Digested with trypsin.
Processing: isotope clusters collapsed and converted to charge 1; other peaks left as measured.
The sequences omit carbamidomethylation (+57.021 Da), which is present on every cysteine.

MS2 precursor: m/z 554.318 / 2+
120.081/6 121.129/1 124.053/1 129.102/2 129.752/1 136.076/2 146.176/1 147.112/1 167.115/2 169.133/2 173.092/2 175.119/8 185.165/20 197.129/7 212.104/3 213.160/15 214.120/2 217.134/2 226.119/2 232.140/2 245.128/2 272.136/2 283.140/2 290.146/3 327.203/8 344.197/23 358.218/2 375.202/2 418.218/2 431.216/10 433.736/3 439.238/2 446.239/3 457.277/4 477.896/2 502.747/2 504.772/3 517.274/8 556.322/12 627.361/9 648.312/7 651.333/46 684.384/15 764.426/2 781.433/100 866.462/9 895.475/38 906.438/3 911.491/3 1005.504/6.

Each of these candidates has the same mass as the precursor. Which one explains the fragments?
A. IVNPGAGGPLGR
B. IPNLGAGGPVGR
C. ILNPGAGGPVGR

A = IVNPGAGGPLGR.

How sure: 99%
Labelled peaks:
y1 +R: 175.12
y2 +G: 232.14
y6: 556.32
y7 +A: 627.36
y8 +G: 684.38
y9 +P: 781.43
y10 +N: 895.48
b2 +IV: 213.16
b3 +N: 327.20
a2: 185.17
int NP: 212.10
int VN: 214.12
int PGA: 226.12
int PGAG: 283.14